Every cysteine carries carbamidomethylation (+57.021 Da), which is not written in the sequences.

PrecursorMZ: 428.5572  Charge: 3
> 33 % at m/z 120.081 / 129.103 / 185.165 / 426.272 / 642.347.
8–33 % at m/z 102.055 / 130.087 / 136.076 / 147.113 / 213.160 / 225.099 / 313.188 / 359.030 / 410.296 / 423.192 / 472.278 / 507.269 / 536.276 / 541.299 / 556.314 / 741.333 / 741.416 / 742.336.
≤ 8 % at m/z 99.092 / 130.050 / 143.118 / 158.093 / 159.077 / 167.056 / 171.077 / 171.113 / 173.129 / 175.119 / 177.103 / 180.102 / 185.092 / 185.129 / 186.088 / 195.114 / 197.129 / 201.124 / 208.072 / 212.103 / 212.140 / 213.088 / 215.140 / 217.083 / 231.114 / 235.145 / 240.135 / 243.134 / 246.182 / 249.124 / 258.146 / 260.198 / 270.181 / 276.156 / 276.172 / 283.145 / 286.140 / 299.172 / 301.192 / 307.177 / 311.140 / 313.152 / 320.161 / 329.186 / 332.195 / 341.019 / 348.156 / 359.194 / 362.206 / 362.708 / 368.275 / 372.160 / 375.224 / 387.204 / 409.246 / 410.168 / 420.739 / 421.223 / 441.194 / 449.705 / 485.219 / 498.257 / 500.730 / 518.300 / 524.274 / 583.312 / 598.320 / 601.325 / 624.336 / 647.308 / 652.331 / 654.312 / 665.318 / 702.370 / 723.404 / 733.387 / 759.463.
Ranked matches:
- FKIETELM[Oxidation]EK | secure, 99%
Modifications: oxidation on M8
Chemical formula: C57H94N12O19S
Intensity explained: 25%
Observed mass: 1282.650 Da
Peak labels: y1 147.11 | y2 276.16 | y3 423.19 | y4 536.28 | y5 665.32 | b2 276.17 | b4 518.30 | y1-18 129.10 | y1-17 130.09 | y2-18 258.15 | y3-64 359.19 | y4-64 472.28 | y5-64 601.33 | y5-18 647.31 | y6-64 702.37 | imm. E 102.06 | imm. F 120.08

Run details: Species sampled: Borreliella burgdorferi. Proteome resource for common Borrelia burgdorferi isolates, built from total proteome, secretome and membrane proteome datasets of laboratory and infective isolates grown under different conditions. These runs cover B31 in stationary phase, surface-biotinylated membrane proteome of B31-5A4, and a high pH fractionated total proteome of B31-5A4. The sample: run type: fraction series; strain: B31-5A4; extract: total proteome, high pH reversed-phase fractionation; fraction: fraction 13.